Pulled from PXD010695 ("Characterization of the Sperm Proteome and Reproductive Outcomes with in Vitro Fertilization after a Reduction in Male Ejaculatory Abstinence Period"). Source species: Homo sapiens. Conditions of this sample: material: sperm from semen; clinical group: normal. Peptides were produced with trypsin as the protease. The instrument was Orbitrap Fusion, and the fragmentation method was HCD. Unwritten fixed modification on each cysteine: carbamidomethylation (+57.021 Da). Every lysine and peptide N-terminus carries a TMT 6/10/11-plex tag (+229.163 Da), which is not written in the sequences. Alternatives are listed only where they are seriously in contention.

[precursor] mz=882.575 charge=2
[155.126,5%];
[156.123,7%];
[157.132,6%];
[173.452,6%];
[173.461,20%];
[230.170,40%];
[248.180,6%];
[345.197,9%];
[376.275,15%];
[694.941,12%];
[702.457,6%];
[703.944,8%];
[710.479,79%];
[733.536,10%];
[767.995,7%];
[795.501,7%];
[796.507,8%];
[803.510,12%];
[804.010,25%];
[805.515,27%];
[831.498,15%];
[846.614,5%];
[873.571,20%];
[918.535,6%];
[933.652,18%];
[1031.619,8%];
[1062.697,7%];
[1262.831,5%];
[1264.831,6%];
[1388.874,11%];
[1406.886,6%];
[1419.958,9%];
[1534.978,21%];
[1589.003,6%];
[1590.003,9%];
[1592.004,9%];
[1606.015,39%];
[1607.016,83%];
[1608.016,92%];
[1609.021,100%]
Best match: DKESLKK (almost certain, 99%)
Explained intensity: 36%; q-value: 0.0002; From protein: Outer dense fiber protein 2 (ODF2, Q5BJF6); Organism: Homo sapiens; Order not fixed by the main ion series: none
Peaks accounted for: 230.170 is whole tag, 345.197 is b1+, 376.275 is y1+, 694.941 is b6++, 702.457 is b2+, 710.479 is y6++, 733.536 is y2+, 803.510 is a3+, 831.498 is b3+, 846.614 is y3+, 873.571 is parent-H2O++, 918.535 is b4+, 933.652 is y4+, 1031.619 is b5+, 1062.697 is y5+, 1388.874 is b6+, 1419.958 is y6+